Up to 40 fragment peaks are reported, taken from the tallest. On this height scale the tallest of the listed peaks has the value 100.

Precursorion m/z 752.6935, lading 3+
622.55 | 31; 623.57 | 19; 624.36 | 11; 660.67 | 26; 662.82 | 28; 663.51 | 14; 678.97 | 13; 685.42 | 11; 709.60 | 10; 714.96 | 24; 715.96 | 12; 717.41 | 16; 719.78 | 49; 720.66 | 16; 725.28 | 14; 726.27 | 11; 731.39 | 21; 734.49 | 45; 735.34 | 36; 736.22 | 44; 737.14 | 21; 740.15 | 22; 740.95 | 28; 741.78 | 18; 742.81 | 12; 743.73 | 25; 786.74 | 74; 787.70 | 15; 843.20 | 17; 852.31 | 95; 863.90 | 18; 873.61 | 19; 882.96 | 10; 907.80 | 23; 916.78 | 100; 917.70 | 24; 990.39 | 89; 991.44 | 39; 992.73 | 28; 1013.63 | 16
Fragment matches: y_10(2+) (622.55), y_11(2+) +I (678.97), y_12(2+) +N (736.22), y_13(2+) +T (786.74), y_14(2+) +M (852.31), y_15(2+) +E (916.78), y_16(2+) +F (990.39)
Rank 1: GGYFEMTNIHPQTVEELYK (0.99)
Mass error: +0.8 ppm | Explained intensity: 39% | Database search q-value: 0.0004 | From protein: Aminotransferase class I/classII large domain-containing protein (SELMODRAFT_145611, D8RBH6) | Neutral mass: 2255.059 Da

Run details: The sample comes from Selaginella moellendorffii. Experimental condition: run type: fraction series; material: green tissue; extract: native protein extract, size exclusion chromatography; fraction: SEC fraction 30. The enzyme used for digestion was trypsin. Instrument of acquisition: Orbitrap Fusion Lumos. The fragment scans are low resolution (about ±0.5 m/z).